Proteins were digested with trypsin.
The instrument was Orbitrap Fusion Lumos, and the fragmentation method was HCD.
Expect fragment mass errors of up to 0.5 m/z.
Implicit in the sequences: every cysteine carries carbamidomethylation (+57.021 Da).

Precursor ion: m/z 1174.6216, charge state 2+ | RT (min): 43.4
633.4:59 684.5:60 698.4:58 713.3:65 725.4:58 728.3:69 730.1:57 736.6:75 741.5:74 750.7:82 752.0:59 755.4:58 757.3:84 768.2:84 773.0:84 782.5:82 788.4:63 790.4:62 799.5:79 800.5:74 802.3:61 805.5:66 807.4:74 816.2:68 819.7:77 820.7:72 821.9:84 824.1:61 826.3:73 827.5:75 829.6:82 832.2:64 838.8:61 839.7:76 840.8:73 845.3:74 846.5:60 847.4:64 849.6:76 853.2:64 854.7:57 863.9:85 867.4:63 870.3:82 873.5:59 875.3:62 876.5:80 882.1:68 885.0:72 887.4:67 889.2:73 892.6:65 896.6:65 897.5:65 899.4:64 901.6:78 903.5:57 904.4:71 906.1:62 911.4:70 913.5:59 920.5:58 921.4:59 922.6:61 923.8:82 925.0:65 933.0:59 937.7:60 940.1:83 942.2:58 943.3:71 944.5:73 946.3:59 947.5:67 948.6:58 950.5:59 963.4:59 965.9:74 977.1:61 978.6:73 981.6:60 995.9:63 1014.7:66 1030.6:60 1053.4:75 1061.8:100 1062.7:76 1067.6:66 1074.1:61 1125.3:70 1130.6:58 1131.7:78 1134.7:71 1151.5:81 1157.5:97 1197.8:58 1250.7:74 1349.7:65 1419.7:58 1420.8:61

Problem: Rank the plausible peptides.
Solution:
1) KIESILDSIVVSMNSVESQAAK (98%)

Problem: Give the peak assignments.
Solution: {"633.4": "y(6)", "819.7": "y(8)", "1151.5": "y(11)", "1250.7": "y(12)", "1349.7": "y(13)", "684.5": "b(6)", "799.5": "b(7)", "1197.8": "b(11)"}

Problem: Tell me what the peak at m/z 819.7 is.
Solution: m/z 819.7 corresponds to y(8), i.e. the last 8 residues (SVESQAAK), charge 1+.

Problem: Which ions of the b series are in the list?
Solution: b6, b7 and b11.